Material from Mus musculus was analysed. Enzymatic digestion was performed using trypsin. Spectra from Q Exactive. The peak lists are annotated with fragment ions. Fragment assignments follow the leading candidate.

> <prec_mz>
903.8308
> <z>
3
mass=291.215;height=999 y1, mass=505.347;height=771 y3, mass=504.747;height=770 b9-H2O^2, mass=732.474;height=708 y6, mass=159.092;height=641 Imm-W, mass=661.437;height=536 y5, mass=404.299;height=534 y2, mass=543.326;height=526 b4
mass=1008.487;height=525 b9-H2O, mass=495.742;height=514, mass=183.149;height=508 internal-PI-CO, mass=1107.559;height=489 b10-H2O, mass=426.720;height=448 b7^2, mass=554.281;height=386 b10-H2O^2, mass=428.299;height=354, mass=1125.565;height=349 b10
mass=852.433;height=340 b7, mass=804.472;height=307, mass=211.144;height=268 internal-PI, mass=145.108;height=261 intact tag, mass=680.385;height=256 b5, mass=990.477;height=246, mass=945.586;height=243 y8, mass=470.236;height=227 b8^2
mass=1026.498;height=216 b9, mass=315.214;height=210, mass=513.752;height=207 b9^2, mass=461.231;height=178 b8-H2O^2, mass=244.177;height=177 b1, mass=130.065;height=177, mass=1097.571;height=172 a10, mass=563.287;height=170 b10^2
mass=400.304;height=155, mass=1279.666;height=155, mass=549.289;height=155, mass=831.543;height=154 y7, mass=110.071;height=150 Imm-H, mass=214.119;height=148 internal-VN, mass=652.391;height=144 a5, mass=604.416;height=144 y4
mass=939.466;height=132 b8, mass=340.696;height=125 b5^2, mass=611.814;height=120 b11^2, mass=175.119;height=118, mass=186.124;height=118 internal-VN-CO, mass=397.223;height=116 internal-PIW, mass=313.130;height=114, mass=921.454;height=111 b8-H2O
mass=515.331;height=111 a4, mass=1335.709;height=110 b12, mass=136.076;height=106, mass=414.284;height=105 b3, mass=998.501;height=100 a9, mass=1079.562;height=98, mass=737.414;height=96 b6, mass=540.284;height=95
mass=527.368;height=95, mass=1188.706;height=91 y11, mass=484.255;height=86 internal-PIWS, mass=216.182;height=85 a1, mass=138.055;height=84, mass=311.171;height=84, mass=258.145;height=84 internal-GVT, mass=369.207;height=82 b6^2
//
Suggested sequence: [iTRAQ4plex]-VLGEHGDSSVPIWSGVNVAGVTLK[iTRAQ4plex]
Confidence: secure, 99%
Elemental formula: C116[13C]6H197N31[15N]2O36; Error: -1.3 ppm; Share of listed intensity explained: 81%; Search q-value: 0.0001; Organism: Mus musculus; Observed mass: 2708.471 Da; Cleavage: one end was not made by the enzyme; Order not shown by the fragments: L2-G3, S14-V16